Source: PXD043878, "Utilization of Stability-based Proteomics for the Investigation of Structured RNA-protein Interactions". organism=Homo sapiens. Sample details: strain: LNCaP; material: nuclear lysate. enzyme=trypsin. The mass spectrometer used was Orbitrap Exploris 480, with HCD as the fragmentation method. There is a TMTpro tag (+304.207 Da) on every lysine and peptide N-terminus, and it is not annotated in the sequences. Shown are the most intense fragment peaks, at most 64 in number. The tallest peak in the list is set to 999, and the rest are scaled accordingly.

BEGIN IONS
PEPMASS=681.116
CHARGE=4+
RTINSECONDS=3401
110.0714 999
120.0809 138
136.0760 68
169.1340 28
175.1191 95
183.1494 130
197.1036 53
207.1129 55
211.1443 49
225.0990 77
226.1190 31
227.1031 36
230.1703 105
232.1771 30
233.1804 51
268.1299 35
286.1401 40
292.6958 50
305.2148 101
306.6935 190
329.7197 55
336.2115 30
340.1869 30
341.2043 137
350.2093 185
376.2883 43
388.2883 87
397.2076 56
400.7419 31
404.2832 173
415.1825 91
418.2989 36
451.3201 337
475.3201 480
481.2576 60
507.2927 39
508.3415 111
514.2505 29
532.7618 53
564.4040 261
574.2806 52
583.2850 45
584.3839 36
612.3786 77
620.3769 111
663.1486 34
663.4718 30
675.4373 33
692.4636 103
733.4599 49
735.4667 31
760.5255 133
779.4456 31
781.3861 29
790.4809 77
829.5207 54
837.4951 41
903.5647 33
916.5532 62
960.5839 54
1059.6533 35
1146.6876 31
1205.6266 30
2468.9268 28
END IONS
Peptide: VAHSFN(+0.98)CTPIEGMLSHQLK
Match confidence: good, 95%
Formula: C108[13C]14H195N27[15N]4O34S2; Calculated monoisotopic mass: 2720.4275 Da; Matched intensity: 68%; Cleavages seen: 13 of 18; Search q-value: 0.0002; Neutral mass: 2720.435 Da
Explained peaks: 110.0714 (imm(H)) | 120.0809 (imm(F)) | 183.1494 (int. PI-CO) | 197.1036 (int. HS-CO) | 211.1443 (int. PI) | 225.0990 (int. HS) | 305.2148 (cleaved tag) | 306.6935 (b3++) | 340.1869 (int. PIE) | 341.2043 (b4-H2O++) | 350.2093 (b4++) | 376.2883 (a1) | 397.2076 (int. PIEG) | 404.2832 (b1) | 451.3201 (y1) | 475.3201 (b2) | 481.2576 (b6++) | 532.7618 (b7++) | 564.4040 (y2) | 574.2806 (b8-H2O++) | 583.2850 (b8++) | 584.3839 (a3) | 612.3786 (b3) | 675.4373 (y3-NH3) | 692.4636 (y3) | 781.3861 (b12++) | 829.5207 (y4) | 916.5532 (y5)